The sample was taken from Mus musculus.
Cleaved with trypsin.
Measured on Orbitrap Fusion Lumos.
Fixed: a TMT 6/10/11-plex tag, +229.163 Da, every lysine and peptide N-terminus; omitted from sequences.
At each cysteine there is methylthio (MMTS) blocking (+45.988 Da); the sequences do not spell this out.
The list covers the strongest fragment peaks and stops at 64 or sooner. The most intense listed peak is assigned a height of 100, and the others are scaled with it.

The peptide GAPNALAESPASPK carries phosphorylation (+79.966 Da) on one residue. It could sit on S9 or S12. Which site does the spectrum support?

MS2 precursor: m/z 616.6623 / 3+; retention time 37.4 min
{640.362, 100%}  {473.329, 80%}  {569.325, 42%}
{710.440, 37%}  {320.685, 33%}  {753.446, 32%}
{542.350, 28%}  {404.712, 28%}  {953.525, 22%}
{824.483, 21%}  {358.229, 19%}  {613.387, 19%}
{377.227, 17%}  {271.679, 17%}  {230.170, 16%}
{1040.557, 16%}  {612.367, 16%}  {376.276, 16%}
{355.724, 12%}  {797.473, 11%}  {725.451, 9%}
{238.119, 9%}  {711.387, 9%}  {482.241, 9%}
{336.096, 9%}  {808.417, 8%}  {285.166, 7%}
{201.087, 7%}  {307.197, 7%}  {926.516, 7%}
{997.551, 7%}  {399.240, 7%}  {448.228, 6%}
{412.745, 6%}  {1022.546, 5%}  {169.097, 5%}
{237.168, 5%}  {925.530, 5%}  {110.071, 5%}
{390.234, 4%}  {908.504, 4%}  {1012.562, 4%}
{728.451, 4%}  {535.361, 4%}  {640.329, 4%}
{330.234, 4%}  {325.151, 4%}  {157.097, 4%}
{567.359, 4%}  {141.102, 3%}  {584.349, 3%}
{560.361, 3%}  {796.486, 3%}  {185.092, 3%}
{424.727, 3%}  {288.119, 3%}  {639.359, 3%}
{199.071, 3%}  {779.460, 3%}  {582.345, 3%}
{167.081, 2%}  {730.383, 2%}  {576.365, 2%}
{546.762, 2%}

y5++ at 404.712, y5 at 808.417 and b9 at 1040.557: consistent with S12, not with S9. S12 carries the modification: GAPNALAESPAS(+79.97)PK.

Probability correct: 99%
Annotation:
- b5, 640.362
- y2, 473.329
- b4, 569.325
- y5-H3PO4, 710.440
- b6, 753.446
- y3-H3PO4, 542.350
- y5++, 404.712
- b8, 953.525
- b7, 824.483
- b2, 358.229
- y4-H3PO4, 613.387
- y3-H3PO4++, 271.679
- tag ion, 230.170
- b9, 1040.557
- a5, 612.367
- y1, 376.276
- y5-H3PO4++, 355.724
- y6-H3PO4, 797.473
- a6, 725.451
- PAS(+79.97) internal, 336.096
- y5, 808.417
- AE internal, 201.087
- y4-H3PO4++, 307.197
- y7-H3PO4, 926.516
- y8-H3PO4, 997.551
- y6-H3PO4++, 399.240
- y6++, 448.228
- b9-H2O, 1022.546
- AP internal, 169.097
- y2++, 237.168
- a8, 925.530
- a9, 1012.562
- y3, 640.329
- a2, 330.234
- SP-CO internal, 157.097
- AP-CO internal, 141.102
- a7, 796.486
- SP internal, 185.092
- AES internal, 288.119
- SP-H2O internal, 167.081